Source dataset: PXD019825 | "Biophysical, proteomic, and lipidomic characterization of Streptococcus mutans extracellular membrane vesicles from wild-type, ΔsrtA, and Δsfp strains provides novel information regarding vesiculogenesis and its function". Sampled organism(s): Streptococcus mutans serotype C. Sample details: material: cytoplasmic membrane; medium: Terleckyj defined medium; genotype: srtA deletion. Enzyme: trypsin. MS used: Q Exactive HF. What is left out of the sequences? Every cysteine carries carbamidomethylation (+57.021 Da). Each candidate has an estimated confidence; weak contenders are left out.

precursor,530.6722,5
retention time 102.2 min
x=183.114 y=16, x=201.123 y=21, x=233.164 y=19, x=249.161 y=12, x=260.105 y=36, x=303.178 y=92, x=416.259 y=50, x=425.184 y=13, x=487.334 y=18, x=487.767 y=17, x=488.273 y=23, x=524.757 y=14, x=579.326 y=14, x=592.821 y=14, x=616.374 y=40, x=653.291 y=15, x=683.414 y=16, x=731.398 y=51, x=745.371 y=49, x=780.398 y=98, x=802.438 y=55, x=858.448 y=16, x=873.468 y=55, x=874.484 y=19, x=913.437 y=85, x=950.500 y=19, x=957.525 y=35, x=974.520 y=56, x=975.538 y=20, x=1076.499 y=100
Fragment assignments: {"y4": 487.33, "y5 +E": 616.37, "y6 +D": 731.40, "y7 +A": 802.44, "y8 +A": 873.47, "y9 +T": 974.52, "y9^2+": 487.77, "b8": 913.44, "b9 +Y": 1076.50, "b7-H2O": 780.40, "a2": 233.16, "int. VT-H2O": 183.11, "int. VT": 201.12, "int. QM": 260.11}
Leading candidate: FLASHELDYIQMQVTAADEALRK
Confidence: very likely, 90%
Not ruled out: none in contention
Modified residues: none
Calculated mass: 2648.3268 Da
Matched intensity: 61%
Bonds covered: 8 of 22
Species: Streptococcus mutans
Observed mass: 2648.325 Da
Order not fixed by the main ion series: F1-D8, I10-V14, A20-K23
Looks chimeric with: IKSDSDVLVVIGIGGSYLGAR (4+), giving y3 303.18, y4 416.26, y5 579.33, b7 745.37, b8 858.45, y10 950.50, b9 957.53